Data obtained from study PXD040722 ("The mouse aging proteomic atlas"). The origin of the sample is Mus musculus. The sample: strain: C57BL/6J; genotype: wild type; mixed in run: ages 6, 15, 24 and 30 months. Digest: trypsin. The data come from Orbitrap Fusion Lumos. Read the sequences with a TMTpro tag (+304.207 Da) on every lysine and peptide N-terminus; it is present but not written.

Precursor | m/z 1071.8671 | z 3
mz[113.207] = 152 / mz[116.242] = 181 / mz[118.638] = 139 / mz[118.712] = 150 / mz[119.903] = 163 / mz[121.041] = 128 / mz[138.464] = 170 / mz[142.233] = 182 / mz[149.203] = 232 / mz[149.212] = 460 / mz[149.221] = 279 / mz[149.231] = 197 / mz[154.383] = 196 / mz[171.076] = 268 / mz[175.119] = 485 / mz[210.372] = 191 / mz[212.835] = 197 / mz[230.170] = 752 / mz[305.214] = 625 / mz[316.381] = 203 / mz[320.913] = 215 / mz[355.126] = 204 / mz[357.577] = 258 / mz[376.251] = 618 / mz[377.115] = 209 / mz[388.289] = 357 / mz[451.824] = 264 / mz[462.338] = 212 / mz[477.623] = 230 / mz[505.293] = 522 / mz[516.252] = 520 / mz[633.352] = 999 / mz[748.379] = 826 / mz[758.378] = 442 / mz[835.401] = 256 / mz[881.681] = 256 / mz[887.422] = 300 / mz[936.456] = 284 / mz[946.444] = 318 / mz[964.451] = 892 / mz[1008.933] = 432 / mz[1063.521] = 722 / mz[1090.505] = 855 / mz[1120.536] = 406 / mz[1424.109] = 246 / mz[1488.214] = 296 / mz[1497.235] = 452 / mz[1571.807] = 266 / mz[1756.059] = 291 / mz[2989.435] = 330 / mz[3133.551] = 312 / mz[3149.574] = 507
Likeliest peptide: AEQDSEVGPQEINKEELEGNSM(+15.99)R
Assignment confidence: high
PTMs: oxidation on M22
Chemical formula: C120[13C]14H219N33[15N]4O51S
Monoisotopic mass: 3212.5752 Da
Precursor error: +1.3 ppm
Bonds covered: 8 of 22
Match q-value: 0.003
From protein: Germ cell-less protein-like 1 (Gmcl1, Q920G9)
Species: Mus musculus
Neutral mass: 3212.579 Da
Labelled peaks: 175.119 y1+, 376.251 b1+, 505.293 b2+, 633.352 b3+, 748.379 b4+, 964.451 b6+, 1063.521 b7+, 1120.536 b8+, 516.252 y5-CH4SO+, 758.378 y7-CH4SO+, 887.422 y8-CH4SO+, 946.444 b6-H2O+, 936.456 a6+, 305.214 tag ion